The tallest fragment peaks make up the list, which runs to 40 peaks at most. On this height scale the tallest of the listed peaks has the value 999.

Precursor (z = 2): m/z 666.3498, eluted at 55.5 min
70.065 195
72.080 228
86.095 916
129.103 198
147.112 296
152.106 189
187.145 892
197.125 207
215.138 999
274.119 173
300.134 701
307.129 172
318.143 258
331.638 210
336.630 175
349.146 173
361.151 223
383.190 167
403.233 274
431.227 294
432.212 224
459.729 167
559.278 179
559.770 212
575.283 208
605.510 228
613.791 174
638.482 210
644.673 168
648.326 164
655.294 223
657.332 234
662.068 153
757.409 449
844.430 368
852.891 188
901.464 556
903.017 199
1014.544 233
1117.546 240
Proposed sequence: LTCIGSPVADEVK [firm]
Formula: C57H98N14O20S; Precursor error: +3.6 ppm; Bond coverage: 6 of 12; Source protein: (2Fe-2S)-binding protein (fdx, I3R8W4); Residues: 101-113; Protein's organism: Haloferax mediterranei; Precursor neutral mass: 1330.685 Da; Residues the ladder does not order: L1-T2, P7-V12
Fragment ions: 147.112: y1 | 757.409: y7 | 844.430: y8 | 901.464: y9 | 1014.544: y10 | 1117.546: y11 | 559.278: y11^2 | 215.138: b2 | 318.143: b3 | 431.227: b4 | 575.283: b6 | 129.103: y1-H2O | 197.125: b2-H2O | 300.134: b3-H2O | 187.145: a2 | 403.233: a4 | 657.332: prec-H2O^2 | 274.119: internal CIG | 361.151: internal CIGS | 383.190: internal PVAD | 70.065: P immonium | 72.080: V immonium | 86.095: L/I immonium

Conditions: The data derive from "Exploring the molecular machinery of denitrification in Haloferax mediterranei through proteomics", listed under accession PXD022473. The sample under study is from Haloferax mediterranei ATCC 33500. Conditions of this sample: strain: R-4 (ATCC 33500); material: membrane fraction (detergent micelles); genotype: wild type; treatment: anaerobic with 50 mM nitrate (denitrifying); time: 6 days anaerobic incubation; medium: 20% salt water with 0.5% yeast extract; extract: Triton X-100 solubilised membrane proteins; method: reversed-phase peptide LC, positive ESI QTOF, Auto MS/MS. Proteolysis was carried out with trypsin. These are CID spectra.